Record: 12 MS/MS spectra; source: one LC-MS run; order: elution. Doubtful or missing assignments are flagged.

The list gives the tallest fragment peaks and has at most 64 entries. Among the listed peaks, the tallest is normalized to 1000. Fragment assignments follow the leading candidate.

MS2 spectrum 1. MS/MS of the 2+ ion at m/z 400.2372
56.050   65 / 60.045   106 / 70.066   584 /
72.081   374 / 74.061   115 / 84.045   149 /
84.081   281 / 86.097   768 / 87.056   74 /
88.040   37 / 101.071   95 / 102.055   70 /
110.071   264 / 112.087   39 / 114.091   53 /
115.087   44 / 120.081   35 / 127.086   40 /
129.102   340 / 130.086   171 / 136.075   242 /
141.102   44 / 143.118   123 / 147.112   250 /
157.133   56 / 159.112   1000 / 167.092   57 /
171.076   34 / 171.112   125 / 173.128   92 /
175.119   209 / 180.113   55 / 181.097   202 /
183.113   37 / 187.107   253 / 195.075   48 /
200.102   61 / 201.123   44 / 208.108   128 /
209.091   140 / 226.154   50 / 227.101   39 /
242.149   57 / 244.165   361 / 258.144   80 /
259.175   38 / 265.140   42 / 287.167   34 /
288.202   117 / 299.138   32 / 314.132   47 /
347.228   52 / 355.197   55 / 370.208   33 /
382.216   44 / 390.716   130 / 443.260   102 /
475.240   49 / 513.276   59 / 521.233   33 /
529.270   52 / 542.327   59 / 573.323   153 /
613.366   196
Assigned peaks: 147.112: y1, 244.165: y2, 443.260: y4, 542.327: y5, 613.366: y6, 187.107: b2, 258.144: b3, 129.102: y1-H2O, 130.086: y1-NH3, 226.154: y2-H2O, 355.197: y3-NH3, 60.045: a1, 159.112: a2, 143.118: VA-CO internal, 171.112: VA internal, 200.102: AQ internal, 242.149: AVA internal, 370.208: AVAQ internal, 70.066: imm. P, 72.081: imm. V, 84.045: imm. Q-NH3, 84.081: imm. K-NH3, 101.071: imm. Q
Possible identities:
1) SVAVAQPK - confident
Calculated monoisotopic mass: 798.4600 Da
Precursor mass error: -0.1 ppm
Bonds covered: 5 of 7
Species: Mus musculus

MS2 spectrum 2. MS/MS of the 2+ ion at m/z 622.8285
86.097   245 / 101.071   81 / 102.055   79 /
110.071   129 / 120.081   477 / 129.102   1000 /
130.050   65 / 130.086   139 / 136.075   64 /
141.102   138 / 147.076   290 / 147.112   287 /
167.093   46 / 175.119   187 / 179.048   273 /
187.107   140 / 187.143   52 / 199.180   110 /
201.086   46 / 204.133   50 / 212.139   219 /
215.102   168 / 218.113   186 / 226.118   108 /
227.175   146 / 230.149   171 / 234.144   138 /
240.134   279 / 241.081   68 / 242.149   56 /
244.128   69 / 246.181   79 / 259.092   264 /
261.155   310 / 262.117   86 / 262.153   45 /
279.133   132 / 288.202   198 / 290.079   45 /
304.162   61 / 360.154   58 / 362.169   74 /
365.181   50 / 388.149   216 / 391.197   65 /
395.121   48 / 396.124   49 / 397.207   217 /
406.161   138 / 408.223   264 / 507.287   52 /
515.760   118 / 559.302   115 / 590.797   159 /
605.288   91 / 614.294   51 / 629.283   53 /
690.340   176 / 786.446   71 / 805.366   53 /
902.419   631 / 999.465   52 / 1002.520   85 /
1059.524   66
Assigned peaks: 175.119: y1, 304.162: y2, 690.340: y6, 805.366: y7, 902.419: y8, 515.760: y9^2, 187.143: a2, 86.097: imm. L/I, 102.055: imm. E
Possible identities:
1) ITKPDGTVEER - fairly confident
Calculated monoisotopic mass: 1243.6408 Da
Precursor mass error: +1.3 ppm
Bonds covered: 6 of 10

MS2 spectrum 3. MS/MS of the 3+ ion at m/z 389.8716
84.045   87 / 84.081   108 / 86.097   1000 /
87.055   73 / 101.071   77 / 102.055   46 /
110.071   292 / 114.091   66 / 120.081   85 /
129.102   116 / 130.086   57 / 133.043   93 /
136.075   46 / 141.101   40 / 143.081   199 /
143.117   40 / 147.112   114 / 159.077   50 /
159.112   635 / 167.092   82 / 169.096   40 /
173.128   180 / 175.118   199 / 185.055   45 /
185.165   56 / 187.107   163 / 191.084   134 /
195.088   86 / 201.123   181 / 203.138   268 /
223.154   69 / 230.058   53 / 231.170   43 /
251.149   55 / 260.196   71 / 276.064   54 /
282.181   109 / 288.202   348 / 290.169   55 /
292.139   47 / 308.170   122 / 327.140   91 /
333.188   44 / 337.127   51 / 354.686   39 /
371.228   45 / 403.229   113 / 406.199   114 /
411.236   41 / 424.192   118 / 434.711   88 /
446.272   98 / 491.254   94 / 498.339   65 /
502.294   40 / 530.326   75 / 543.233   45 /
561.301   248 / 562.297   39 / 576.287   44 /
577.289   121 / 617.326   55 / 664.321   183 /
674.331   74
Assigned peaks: 327.140: y3, 424.192: y4, 674.331: y6, 406.199: y7^2, 434.711: y8^2, 491.254: y9^2, 187.107: b2, 169.096: b2-H2O, 282.181: b3-H2O, 159.112: a2, 308.170: IGH internal, 86.097: imm. L/I, 110.071: imm. H
Possible identities:
1) SVIGHLHPH(+57.02)GG - leaning
2) VSIYQSSIDR - doubtful

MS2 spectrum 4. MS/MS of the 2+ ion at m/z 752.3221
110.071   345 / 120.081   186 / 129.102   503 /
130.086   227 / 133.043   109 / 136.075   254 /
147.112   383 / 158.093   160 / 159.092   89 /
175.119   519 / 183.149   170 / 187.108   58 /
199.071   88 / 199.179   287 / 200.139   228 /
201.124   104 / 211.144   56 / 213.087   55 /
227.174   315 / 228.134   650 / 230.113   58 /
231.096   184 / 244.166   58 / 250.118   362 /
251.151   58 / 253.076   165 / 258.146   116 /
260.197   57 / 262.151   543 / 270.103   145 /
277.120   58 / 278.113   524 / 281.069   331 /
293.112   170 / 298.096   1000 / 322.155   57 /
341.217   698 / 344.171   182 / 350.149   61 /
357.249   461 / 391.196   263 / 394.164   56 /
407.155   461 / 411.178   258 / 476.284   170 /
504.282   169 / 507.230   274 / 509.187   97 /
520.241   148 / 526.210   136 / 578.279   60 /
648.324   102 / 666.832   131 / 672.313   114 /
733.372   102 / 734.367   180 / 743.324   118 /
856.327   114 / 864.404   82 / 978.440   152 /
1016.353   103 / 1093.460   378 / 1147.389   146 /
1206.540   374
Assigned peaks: 147.112: y1, 260.197: y2, 357.249: y3, 648.324: y5, 864.404: y7, 978.440: y8, 1093.460: y9, 1206.540: y10, 672.313: y11^2, 298.096: b2, 411.178: b3, 526.210: b4, 856.327: b7, 1016.353: b8, 1147.389: b9, 129.102: y1-H2O, 130.086: y1-NH3, 509.187: b4-NH3, 133.043: a1, 270.103: a2, 743.324: parent-H2O^2, 110.071: imm. H
Possible identities:
1) C(+57.02)HLN(+0.98)NSEC(+57.02)MPIK - confident
Calculated monoisotopic mass: 1502.6316 Da
Precursor mass error: -1.3 ppm
Bonds covered: 10 of 11
Species: Mus musculus

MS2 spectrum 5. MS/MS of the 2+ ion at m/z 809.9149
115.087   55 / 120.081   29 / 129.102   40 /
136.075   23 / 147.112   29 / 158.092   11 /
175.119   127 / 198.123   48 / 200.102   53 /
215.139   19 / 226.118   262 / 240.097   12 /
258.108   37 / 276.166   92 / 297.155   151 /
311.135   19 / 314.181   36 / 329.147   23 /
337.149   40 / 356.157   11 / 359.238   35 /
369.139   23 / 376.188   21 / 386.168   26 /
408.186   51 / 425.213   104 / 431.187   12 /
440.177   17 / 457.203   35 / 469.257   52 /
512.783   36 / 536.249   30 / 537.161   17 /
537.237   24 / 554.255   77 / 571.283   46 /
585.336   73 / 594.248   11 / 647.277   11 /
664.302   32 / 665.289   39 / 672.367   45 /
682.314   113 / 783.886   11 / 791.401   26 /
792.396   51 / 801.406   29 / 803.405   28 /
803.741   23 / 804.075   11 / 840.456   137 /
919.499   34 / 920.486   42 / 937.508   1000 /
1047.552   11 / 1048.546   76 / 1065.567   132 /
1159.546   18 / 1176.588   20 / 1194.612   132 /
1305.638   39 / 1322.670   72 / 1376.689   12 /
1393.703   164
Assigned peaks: 175.119: y1, 359.238: y3, 585.336: y5, 672.367: y6, 840.456: y8, 937.508: y9, 469.257: y9^2, 1065.567: y10, 1194.612: y11, 1322.670: y12, 1393.703: y13, 226.118: b2, 297.155: b3, 425.213: b4, 554.255: b5, 682.314: b6, 158.092: y1-NH3, 919.499: y9-H2O, 920.486: y9-NH3, 1047.552: y10-H2O, 1048.546: y10-NH3, 1176.588: y11-H2O, 1305.638: y12-NH3, 1376.689: y13-NH3, 408.186: b4-NH3, 536.249: b5-H2O, 664.302: b6-H2O, 665.289: b6-NH3, 198.123: a2, 200.102: QA internal, 240.097: QE-H2O internal, 258.108: QE internal, 311.135: AQE-H2O internal, 329.147: AQE internal, 386.168: QEQ internal, 457.203: QAQE internal
Possible identities:
1) PQAQEQPPASPEALR - confident
Calculated monoisotopic mass: 1617.8111 Da
Precursor mass error: +2.6 ppm
Bonds covered: 10 of 14
Species: Mus musculus

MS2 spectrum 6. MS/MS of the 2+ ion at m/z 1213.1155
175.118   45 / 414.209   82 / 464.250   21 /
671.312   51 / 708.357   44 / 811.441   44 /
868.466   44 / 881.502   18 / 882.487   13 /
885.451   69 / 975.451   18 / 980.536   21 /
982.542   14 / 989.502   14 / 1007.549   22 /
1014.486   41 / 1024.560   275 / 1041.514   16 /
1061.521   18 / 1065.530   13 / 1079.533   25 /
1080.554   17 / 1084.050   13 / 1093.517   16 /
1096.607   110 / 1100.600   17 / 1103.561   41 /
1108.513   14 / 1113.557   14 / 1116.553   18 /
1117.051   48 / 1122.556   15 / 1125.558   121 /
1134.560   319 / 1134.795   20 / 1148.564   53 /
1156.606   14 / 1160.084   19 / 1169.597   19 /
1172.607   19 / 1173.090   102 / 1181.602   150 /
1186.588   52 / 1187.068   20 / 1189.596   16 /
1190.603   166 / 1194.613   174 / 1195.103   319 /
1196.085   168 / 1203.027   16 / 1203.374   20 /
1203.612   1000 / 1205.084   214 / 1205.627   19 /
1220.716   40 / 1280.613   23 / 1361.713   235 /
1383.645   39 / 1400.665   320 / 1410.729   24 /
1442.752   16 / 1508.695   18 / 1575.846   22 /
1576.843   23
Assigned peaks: 175.118: y1, 811.441: y7, 1024.560: y9, 1410.729: y13, 1134.560: y21^2, 414.209: b3, 671.312: b6, 885.451: b8, 1014.486: b9, 1400.665: b13, 1125.558: b21^2, 1007.549: y9-NH3, 1122.556: y10-NH3, 868.466: y16-H2O^2, 1061.521: y20-H2O^2, 1383.645: b13-NH3, 1116.553: b21-H2O^2, 1117.051: b21-NH3^2, 1203.612: parent-H2O^2
Possible identities:
1) RQEGAETLELSADGRPVTTHTR via the M+1 peak - fairly confident
Calculated monoisotopic mass: 2423.2153 Da
Bonds covered: 8 of 21
Species: Mus musculus

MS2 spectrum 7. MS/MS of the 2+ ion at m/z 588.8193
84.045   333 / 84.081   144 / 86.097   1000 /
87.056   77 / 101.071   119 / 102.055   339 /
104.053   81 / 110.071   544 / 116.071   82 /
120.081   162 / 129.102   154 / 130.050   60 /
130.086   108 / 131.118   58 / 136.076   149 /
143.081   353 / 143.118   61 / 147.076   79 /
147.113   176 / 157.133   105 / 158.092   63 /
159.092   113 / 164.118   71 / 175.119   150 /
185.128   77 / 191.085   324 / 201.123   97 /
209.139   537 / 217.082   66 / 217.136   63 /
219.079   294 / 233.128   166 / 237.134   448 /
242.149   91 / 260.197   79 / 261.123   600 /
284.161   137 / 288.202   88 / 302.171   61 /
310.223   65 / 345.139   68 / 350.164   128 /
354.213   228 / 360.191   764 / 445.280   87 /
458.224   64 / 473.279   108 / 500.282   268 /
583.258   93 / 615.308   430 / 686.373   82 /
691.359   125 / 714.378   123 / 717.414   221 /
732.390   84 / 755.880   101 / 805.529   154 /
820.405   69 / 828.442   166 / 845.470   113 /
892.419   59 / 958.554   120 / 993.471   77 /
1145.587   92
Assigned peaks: 147.113: y1, 260.197: y2, 717.414: y6, 845.470: y7, 958.554: y8, 219.079: b2, 129.102: y1-H2O, 130.086: y1-NH3, 828.442: y7-NH3, 191.085: a2, 345.139: TQD internal, 458.224: TQDI internal, 84.045: imm. Q-NH3, 84.081: imm. K-NH3, 86.097: imm. L/I, 101.071: imm. Q, 104.053: imm. M
Possible identities:
1) SMLQTQDIIK - fairly confident
Calculated monoisotopic mass: 1175.6220 Da
Precursor mass error: +1.7 ppm
Bonds covered: 5 of 9
Species: Mus musculus

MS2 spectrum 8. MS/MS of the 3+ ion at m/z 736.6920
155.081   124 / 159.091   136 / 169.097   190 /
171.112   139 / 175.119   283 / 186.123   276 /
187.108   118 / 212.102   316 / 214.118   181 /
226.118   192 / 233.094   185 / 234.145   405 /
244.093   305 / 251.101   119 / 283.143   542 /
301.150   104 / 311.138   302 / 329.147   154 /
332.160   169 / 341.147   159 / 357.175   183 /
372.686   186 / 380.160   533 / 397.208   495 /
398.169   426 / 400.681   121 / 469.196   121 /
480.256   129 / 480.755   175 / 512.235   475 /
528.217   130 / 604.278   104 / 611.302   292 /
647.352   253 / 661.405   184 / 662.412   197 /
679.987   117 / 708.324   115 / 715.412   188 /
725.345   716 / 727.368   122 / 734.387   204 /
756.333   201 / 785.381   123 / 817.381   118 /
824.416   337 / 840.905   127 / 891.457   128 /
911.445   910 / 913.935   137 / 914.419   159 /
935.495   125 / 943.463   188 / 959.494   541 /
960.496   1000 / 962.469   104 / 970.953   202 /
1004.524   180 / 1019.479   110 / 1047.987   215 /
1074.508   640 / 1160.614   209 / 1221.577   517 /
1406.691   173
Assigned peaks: 234.145: y2, 397.208: y3, 512.235: y4, 611.302: y5, 725.345: y6, 824.416: y7, 911.445: y8, 1074.508: y9, 1221.577: y10, 1406.691: y11, 785.381: y12^2, 913.935: y14^2, 970.953: y15^2, 1019.479: y16^2, 679.987: y16^3, 1047.987: y17^2, 171.112: b2, 708.324: y6-NH3, 840.905: y13-NH3^2, 301.150: SVN internal, 329.147: NVD internal, 341.147: PNE internal, 380.160: FYS-H2O internal, 398.169: FYS internal, 817.381: PNEQYK(+57.02) internal
Possible identities:
1) LGPNEQYK(+57.02)FYSVNVDYSK - fairly confident
Calculated monoisotopic mass: 2207.0535 Da
Precursor mass error: +0.3 ppm
Bonds covered: 15 of 17
Species: Mus musculus

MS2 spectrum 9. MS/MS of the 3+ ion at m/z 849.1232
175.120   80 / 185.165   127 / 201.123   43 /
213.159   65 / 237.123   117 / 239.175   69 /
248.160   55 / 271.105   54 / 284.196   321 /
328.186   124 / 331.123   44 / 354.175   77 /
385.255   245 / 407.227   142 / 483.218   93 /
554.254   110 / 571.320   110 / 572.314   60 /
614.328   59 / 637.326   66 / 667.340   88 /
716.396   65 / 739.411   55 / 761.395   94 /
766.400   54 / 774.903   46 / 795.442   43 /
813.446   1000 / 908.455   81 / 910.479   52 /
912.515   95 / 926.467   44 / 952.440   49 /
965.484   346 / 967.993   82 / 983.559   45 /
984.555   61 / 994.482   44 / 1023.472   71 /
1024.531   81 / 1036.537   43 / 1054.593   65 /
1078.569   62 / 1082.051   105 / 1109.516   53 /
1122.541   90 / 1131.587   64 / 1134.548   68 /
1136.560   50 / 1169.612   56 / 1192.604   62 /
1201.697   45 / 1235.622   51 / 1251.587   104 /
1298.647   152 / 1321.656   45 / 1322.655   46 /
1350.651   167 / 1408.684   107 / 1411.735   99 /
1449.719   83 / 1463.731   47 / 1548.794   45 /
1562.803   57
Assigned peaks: 716.396: y7, 813.446: y8, 407.227: y8^2, 912.515: y9, 983.559: y10, 1054.593: y11, 1169.612: y12, 1298.647: y13, 1411.735: y14, 1548.794: y15, 774.903: y15^2, 910.479: y18^2, 967.993: y19^2, 1024.531: y20^2, 1082.051: y21^2, 1131.587: y22^2, 284.196: b3, 1562.803: b15, 795.442: y8-H2O, 766.400: b8-NH3, 185.165: VL-CO internal, 213.159: VL internal, 328.186: LVD internal, 354.175: PGAQ internal, 483.218: PGAQE internal, 554.254: PGAQEA internal
Possible identities:
1) AVLVDLN(+0.98)GTLHIEDAAVPGAQEALK - confident
Calculated monoisotopic mass: 2544.3435 Da
Precursor mass error: +1.7 ppm
Bonds covered: 14 of 24
Species: Mus musculus

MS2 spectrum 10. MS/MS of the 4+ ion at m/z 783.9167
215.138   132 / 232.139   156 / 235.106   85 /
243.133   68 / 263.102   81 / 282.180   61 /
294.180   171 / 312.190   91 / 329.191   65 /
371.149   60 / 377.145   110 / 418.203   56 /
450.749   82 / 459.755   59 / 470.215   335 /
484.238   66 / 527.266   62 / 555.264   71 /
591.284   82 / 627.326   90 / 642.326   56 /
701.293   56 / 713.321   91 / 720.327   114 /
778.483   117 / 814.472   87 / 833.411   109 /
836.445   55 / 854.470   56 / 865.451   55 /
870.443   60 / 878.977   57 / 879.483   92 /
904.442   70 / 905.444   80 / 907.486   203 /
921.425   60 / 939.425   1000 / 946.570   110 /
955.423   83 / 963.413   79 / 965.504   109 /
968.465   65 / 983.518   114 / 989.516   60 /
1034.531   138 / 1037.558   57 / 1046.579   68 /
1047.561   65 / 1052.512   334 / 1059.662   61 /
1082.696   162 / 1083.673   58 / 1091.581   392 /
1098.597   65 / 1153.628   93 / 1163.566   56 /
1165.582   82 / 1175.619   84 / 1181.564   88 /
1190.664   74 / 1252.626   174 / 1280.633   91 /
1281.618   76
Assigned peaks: 232.139: y2, 418.203: y4, 555.264: y5, 713.321: y7, 939.425: y9, 470.215: y9^2, 1052.512: y10, 1165.582: y11, 1252.626: y12, 989.516: y19^2, 854.470: b8, 983.518: b9, 1153.628: b11, 921.425: y9-H2O, 965.504: b9-H2O, 282.180: API internal, 294.180: PIT-H2O internal, 312.190: PIT internal
Possible identities:
1) LVTSGPWLEVAPITLSDVSIIPESAHADGR via the M+2 peak - fairly confident
Calculated monoisotopic mass: 3129.6346 Da
Bonds covered: 11 of 29
Species: Mus musculus

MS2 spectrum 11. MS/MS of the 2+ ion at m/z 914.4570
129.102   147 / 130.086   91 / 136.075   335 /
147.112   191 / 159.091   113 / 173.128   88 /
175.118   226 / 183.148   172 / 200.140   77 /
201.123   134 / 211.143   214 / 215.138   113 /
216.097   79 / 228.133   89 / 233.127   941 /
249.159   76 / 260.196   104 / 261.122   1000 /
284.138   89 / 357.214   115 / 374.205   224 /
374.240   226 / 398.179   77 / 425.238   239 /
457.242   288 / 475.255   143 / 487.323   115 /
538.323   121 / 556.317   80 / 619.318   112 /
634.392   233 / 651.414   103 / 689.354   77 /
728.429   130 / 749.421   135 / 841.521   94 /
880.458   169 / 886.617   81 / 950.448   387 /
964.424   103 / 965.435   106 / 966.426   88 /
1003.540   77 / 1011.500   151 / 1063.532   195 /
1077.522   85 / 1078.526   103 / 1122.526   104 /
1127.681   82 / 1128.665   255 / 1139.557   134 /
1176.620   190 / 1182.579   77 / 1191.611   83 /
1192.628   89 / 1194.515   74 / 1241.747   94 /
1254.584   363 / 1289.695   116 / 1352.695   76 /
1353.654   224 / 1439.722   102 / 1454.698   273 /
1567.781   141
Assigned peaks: 147.112: y1, 260.196: y2, 374.240: y3, 487.323: y4, 634.392: y5, 749.421: y6, 880.458: y7, 1011.500: y8, 1139.557: y9, 1254.584: y10, 1353.654: y11, 1567.781: y13, 261.122: b2, 374.205: b3, 475.255: b4, 689.354: b6, 1194.515: b10, 129.102: y1-H2O, 130.086: y1-NH3, 357.214: y3-NH3, 1122.526: y9-NH3, 457.242: b4-H2O, 556.317: b5-H2O, 233.127: a2, 173.128: TV-CO internal, 200.140: IN-CO internal, 201.123: TV internal, 215.138: LT internal, 228.133: IN internal, 136.075: imm. Y
Possible identities:
1) PYLTVDQMMDFINLK - confident
Calculated monoisotopic mass: 1826.8947 Da
Precursor mass error: +2.6 ppm
Bonds covered: 13 of 14
Species: Mus musculus

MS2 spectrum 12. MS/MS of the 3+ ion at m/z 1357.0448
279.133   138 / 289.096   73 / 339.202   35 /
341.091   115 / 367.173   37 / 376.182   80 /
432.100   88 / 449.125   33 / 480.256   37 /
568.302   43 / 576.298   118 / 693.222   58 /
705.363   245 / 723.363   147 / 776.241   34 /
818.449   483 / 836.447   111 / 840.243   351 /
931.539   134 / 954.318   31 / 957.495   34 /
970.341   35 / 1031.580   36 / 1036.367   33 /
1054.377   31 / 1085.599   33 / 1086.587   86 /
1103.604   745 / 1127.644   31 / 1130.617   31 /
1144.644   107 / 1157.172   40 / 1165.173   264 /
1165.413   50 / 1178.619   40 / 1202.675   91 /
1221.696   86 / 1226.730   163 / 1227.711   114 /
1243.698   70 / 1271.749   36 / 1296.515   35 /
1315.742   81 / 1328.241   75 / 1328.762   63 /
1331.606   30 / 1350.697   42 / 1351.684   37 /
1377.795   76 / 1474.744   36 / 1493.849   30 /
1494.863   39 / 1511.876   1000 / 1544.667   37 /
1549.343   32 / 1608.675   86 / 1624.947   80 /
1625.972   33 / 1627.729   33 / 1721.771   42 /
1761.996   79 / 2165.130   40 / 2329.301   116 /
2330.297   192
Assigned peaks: 376.182: y3, 576.298: y5, 723.363: y6, 836.447: y7, 1103.604: y10, 1202.675: y11, 1315.742: y12, 1511.876: y14, 1624.947: y15, 1761.996: y16, 2329.301: y22, 1165.173: y22^2, 1221.696: y23^2, 1328.241: y25^2, 1377.795: y26^2, 289.096: b2, 449.125: b3, 970.341: b7, 705.363: y6-H2O, 818.449: y7-H2O, 931.539: y8-H2O, 1085.599: y10-H2O, 1086.587: y10-NH3, 1493.849: y14-H2O, 1494.863: y14-NH3, 432.100: b3-NH3, 693.222: b5-NH3, 840.243: b6-NH3, 1054.377: b8-NH3, 1296.515: b10-NH3, 1608.675: b13-NH3, 1721.771: b14-NH3, 1350.697: parent-NH3^3, 339.202: LPGA internal, 367.173: TQH internal, 480.256: LTQH internal, 568.302: PGALTQ internal, 2330.297: y22 M+1
Possible identities:
1) QC(+57.02)C(+57.02)FNM(+15.99)LTELVNVLPGALTQHIPVLVPGIIFSLNDK via the M+2 peak - leaning
2) QC(+57.02)C(+57.02)FN(+0.98)M(+15.99)LTELVNVLPGALTQHIPVLVPGIIFSLNDK via the M+1 peak - doubtful
Species: Mus musculus

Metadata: This one is from Mus musculus. The peptides come from proteins digested with trypsin. Instrument: Q Exactive Plus; fragmentation: HCD.